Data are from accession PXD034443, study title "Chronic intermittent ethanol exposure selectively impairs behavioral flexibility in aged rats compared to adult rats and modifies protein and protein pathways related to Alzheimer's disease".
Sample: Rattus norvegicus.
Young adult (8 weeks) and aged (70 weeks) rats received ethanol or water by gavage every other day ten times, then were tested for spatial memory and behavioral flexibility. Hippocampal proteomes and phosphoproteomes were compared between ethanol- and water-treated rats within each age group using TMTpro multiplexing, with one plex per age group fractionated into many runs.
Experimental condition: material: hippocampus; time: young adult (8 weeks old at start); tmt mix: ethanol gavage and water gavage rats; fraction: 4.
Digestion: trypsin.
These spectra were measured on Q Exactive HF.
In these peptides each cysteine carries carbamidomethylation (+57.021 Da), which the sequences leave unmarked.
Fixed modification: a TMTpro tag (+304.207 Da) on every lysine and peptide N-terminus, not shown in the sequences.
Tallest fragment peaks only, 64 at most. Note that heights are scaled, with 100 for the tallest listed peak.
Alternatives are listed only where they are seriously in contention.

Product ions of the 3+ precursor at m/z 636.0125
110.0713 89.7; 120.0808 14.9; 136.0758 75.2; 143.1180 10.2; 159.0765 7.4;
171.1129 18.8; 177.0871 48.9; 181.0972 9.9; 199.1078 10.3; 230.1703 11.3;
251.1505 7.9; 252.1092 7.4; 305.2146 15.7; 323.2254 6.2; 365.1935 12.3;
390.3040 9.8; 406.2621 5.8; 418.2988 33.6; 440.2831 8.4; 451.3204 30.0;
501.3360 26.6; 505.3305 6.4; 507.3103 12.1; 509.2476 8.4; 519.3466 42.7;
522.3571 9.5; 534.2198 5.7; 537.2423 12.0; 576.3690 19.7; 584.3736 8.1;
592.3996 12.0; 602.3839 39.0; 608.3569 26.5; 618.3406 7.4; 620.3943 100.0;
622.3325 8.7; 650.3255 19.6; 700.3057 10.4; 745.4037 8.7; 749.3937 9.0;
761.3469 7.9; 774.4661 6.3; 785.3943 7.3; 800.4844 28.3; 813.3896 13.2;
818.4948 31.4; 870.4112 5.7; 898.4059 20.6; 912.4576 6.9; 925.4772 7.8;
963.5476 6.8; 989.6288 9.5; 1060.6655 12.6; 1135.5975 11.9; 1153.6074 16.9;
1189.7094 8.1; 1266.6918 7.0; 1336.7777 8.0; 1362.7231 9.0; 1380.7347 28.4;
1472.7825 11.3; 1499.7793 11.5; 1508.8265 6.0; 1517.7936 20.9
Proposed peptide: LTTPTYGDLNHLVSA
Estimated probability: 99%
Modified residues: only the fixed ones
Calculated monoisotopic mass: 1905.0168 Da
Precursor mass error: -0.6 ppm
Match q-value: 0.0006
Precursor neutral mass: 1905.016 Da
Order not shown by the fragments: P4-T5, G7-D8, L12-V13, S14-A15
Identified fragments: 110.0713 (imm(H)); 136.0758 (imm(Y)); 159.0765 (y2-H2O); 171.1129 (internal-TP-CO); 177.0871 (y2); 181.0972 (internal-TP-H2O); 199.1078 (internal-TP); 251.1505 (internal-HL); 252.1092 (internal-NH); 305.2146 (tag ion); 365.1935 (internal-LNH); 390.3040 (a1); 418.2988 (b1); 501.3360 (b2-H2O); 519.3466 (b2); 534.2198 (internal-PTYGD); 592.3996 (a3); 602.3839 (b3-H2O); 620.3943 (b3); 622.3325 (y6-H2O); 800.4844 (b5-H2O); 818.4948 (b5); 925.4772 (y9); 963.5476 (b6-H2O); 1135.5975 (b8-H2O); 1153.6074 (b8); 1266.6918 (b9); 1362.7231 (b10-H2O); 1380.7347 (b10); 1499.7793 (b11-H2O); 1517.7936 (b11)